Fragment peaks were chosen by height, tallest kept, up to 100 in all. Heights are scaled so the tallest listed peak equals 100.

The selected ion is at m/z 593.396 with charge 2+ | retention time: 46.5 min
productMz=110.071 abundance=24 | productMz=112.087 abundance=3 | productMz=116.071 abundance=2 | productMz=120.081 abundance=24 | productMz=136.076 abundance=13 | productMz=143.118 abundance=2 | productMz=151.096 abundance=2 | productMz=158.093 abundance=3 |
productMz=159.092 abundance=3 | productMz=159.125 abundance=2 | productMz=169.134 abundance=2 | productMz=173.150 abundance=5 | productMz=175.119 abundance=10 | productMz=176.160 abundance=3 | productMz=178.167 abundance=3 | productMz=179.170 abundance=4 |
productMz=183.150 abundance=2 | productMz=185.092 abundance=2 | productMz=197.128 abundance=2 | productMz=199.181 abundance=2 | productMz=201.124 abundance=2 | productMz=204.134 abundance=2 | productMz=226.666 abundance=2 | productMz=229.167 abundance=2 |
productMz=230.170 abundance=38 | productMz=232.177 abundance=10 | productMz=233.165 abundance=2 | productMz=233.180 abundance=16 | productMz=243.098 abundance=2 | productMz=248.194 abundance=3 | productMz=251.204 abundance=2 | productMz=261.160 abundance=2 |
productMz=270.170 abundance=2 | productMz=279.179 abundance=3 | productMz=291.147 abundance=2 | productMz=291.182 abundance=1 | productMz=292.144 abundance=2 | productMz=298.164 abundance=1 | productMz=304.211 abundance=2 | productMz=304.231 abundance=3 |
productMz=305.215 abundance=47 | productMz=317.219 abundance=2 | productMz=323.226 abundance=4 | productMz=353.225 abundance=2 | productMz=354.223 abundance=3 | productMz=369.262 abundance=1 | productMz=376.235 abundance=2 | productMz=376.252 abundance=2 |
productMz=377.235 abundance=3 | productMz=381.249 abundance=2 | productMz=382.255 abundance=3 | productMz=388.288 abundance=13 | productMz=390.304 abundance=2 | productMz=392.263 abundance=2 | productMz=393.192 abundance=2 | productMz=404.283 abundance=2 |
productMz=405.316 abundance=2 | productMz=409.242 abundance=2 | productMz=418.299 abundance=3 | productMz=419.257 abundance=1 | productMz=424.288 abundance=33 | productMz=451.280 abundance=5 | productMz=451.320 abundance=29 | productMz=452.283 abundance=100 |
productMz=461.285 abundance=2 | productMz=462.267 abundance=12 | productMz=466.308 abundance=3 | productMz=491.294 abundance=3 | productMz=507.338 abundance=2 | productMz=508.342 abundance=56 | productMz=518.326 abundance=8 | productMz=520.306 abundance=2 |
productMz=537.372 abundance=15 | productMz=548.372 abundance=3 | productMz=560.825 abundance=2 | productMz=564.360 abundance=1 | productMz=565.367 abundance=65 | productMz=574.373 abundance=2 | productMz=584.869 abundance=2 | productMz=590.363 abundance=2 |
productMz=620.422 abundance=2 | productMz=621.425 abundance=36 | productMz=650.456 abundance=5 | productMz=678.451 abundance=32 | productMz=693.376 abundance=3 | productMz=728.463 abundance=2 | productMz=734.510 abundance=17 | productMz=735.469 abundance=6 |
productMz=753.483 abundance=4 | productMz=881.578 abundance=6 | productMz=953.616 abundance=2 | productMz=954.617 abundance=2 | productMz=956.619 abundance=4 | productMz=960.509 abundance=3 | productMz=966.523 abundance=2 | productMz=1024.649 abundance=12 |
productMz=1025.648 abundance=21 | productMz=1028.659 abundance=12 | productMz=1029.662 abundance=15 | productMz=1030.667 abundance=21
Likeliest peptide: QPLLIIGK(tmtpro), 70%
Neutral mass: 1184.777 Da
Peak labels: 305.215 is intact tag, 424.288 is a4, 451.320 is y1, 452.283 is b4, 508.342 is y2, 537.372 is a5, 565.367 is b5, 621.425 is y3, 650.456 is a6, 678.451 is b6, 734.510 is y4, 735.469 is b7

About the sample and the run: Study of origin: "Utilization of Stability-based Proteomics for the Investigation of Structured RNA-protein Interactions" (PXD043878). Organism of origin: Homo sapiens. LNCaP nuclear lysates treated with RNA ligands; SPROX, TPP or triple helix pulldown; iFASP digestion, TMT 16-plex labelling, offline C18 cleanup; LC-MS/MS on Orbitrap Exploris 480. Sample details: strain: LNCaP; material: nuclear lysate. The digestion used trypsin. Fragmentation was carried out by HCD, with Orbitrap Exploris 480 as the instrument.